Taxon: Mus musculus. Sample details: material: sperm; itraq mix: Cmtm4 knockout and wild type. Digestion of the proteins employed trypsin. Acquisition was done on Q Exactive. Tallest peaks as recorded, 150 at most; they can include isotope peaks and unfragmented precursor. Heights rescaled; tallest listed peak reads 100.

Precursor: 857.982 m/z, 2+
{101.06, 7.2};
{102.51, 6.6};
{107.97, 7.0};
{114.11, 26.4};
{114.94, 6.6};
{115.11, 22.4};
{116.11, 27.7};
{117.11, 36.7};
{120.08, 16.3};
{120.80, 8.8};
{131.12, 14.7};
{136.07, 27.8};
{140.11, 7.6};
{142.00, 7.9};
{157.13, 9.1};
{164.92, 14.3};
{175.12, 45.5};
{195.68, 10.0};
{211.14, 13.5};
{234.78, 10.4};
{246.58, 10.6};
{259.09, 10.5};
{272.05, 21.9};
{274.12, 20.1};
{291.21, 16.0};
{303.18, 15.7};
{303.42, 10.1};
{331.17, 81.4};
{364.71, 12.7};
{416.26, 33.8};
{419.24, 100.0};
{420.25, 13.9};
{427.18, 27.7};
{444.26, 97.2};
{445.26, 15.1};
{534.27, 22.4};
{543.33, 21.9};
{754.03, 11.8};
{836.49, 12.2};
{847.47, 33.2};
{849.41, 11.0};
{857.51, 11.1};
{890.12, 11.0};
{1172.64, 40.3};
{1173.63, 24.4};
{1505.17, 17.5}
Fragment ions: reporter ion = 114.11, reporter ion = 115.11, reporter ion = 116.11, reporter ion = 117.11, y1 = 175.12, int PL = 211.14, a2 = 303.18, b2 = 331.17, a3 = 416.26, y3 = 419.24, y3 isotope = 420.25, b3 = 444.26, b3 isotope = 445.26, y4 = 534.27, b4 = 543.33, y7 = 847.47, y10 = 1172.64, y10 isotope = 1173.63
ID: (+144.10)-GELVPLDTVLDMLR
Estimated confidence: confident
Other possibilities: none
Modified residues: an iTRAQ 4-plex tag on the N-terminus | Molecular formula: C73[13C]3H131N18[15N]O23S | Backbone bonds with an ion: 7 of 13 | Order taken from the database: G1-E2, P5-D7, T8-L10, M12-L13